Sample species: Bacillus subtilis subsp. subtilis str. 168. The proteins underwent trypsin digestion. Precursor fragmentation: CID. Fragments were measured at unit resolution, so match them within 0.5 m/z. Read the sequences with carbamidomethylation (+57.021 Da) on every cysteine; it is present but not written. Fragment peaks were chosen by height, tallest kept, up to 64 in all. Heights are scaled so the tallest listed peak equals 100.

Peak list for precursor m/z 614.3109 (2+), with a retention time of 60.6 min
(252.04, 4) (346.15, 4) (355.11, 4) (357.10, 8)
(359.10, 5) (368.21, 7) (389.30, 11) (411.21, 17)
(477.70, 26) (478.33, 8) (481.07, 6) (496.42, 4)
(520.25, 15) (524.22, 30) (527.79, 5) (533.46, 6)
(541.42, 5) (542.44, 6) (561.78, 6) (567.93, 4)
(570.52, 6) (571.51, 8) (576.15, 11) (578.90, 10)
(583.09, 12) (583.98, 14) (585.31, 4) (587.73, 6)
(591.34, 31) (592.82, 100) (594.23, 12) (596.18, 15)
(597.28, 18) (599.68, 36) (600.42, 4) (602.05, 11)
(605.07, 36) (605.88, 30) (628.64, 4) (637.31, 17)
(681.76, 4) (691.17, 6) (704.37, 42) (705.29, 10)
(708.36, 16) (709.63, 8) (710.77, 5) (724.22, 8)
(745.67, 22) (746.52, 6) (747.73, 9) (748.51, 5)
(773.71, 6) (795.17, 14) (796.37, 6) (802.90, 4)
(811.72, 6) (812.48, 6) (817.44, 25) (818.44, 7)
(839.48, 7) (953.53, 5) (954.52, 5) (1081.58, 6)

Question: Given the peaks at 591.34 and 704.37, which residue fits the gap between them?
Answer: Observed 113.03, residue mass 113.08, matched to leucine or isoleucine (L/I).

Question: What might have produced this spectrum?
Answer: (carb)-TEHLLAMNQK
Estimated confidence: highly likely, 85%

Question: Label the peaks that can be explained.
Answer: 389.30 y3; 411.21 b3; 477.70 y8^2 or b8^2; 520.25 y4; 524.22 b4; 542.44 y9^2; 591.34 y5; 605.07 precursor-18^2; 637.31 b5; 704.37 y6; 705.29 y6 isotope; 708.36 b6; 817.44 y7; 818.44 y7 isotope; 839.48 b7; 953.53 b8; 954.52 y8; 1081.58 b9

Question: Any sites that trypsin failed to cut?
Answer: Zero missed sites.

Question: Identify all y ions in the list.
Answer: y3, y4, y5, y6, y7, y8 and y9.